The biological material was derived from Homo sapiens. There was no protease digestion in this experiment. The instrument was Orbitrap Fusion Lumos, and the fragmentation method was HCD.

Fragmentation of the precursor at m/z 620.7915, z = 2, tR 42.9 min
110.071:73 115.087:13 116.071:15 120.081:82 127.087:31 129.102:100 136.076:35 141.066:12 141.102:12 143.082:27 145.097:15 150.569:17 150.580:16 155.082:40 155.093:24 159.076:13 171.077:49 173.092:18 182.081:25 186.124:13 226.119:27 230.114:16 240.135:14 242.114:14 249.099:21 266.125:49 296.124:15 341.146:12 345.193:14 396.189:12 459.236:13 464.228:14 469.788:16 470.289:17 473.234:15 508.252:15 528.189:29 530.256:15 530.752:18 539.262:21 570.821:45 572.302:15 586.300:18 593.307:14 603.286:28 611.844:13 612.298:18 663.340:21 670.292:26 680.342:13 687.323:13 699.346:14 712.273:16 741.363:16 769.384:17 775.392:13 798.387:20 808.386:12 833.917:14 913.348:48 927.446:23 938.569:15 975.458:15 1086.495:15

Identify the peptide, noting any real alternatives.
HQFEQKFNY
Assignment confidence: 0.99

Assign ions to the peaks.
182.08 [y1], 296.12 [y2], 699.35 [y5], 975.46 [y7], 266.13 [b2], 670.29 [b5], 798.39 [b6], 473.23 [b7 2+], 530.26 [b8 2+], 1086.50 [y8-NH3], 249.10 [b2-NH3], 927.45 [b7-H2O], 464.23 [b7-H2O 2+], 110.07 [imm(H)], 120.08 [imm(F)], 136.08 [imm(Y)], 530.75 [b8 2+ iso1]

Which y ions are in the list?
y1, y2, y5 and y7.